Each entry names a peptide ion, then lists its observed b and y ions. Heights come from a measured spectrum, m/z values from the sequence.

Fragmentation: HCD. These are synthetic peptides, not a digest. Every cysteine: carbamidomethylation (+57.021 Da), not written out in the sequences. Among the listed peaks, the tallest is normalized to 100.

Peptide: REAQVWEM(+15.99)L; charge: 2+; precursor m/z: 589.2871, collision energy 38
132.102 7 y1
243.127 4 b4++
279.137 35 y2
286.151 8 b2
292.661 1 b5++
357.188 8 b3
385.701 8 b6++
408.180 1 y3
450.222 3 b7++
485.247 54 b4
584.315 100 b5
594.259 1 y4
770.394 60 b6
899.437 73 b7
1046.472 3 b8

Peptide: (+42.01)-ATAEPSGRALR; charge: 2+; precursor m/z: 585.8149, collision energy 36
175.119 53 y1
215.103 41 b2
286.140 38 b3
286.685 2 y5++
288.203 15 y2
359.240 8 y3
378.727 100 y7++
415.182 5 b4
443.249 6 y8++
478.767 9 y9++
529.291 14 y10++
659.395 3 y6
756.448 31 y7
812.390 4 b8
883.427 5 b9
885.490 5 y8
956.527 3 y9
996.511 10 b10

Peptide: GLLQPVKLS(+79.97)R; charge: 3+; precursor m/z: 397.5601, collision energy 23
171.113 51 b2
175.119 4 y1
284.197 15 b3
292.152 2 y4++
342.117 2 y2
390.212 100 y6++
412.255 3 b4
454.242 8 y7++
455.201 2 y3
510.784 58 y8++
583.296 5 y4
779.418 100 y6

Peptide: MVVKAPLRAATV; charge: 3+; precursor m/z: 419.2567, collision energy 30
118.086 100 y1
219.134 24 y2
231.116 93 b2
330.185 18 b3
364.227 20 y7++
458.280 7 b4
463.793 30 y9++
483.799 11 b9++
513.327 20 y10++
517.309 12 y5
519.318 57 b10++
529.317 19 b5
562.861 10 y11++
569.842 58 b11++
630.393 11 y6
727.446 76 y7
798.483 62 y8
926.578 15 y9